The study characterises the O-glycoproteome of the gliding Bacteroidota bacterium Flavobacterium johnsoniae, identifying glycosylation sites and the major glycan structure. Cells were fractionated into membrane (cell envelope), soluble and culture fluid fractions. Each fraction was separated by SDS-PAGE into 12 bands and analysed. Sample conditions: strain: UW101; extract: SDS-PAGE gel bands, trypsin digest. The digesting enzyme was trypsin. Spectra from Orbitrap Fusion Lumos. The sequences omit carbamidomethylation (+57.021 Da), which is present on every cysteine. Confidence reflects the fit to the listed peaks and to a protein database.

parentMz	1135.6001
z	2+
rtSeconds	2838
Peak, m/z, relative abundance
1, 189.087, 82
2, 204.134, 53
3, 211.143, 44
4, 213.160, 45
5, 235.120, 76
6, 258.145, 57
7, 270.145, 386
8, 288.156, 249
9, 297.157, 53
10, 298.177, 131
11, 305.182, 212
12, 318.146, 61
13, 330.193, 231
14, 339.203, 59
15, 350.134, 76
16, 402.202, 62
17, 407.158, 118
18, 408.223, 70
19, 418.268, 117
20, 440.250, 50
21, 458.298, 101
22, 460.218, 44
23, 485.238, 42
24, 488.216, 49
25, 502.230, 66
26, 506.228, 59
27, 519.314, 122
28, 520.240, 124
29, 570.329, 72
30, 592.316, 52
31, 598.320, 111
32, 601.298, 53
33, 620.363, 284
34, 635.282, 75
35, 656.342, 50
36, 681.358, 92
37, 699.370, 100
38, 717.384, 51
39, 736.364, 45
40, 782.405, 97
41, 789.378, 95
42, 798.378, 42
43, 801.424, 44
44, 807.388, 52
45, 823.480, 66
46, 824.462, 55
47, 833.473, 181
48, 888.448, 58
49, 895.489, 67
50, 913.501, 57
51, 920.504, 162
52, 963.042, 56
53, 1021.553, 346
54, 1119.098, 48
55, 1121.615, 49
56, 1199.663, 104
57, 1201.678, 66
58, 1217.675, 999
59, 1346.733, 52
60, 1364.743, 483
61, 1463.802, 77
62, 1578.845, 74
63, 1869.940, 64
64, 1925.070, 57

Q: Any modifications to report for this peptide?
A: No, nothing to report.

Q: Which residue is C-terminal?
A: Lysine, symbol K.

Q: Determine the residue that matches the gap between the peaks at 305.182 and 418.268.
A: The residue matching the gap of 113.086 is leucine or isoleucine (L/I), residue mass 113.084.

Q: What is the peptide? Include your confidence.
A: TSVLGSFDVFPVTSGGVTTLTGK [0.99]

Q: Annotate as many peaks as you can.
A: 204.134 y2; 305.182 y3; 418.268 y4; 519.314 y5; 620.363 y6; 833.473 y9; 920.504 y10; 1021.553 y11; 1217.675 y13; 1364.743 y14; 1463.802 y15; 1578.845 y16; 189.087 b2; 288.156 b3; 807.388 b8; 1199.663 y13-H2O; 1346.733 y14-H2O; 270.145 b3-H2O; 440.250 b5-H2O; 789.378 b8-H2O; 888.448 b9-H2O; 213.160 int(VL); 258.145 int(LGS); 298.177 int(PVT); 350.134 int(SFD); 407.158 int(GSFD)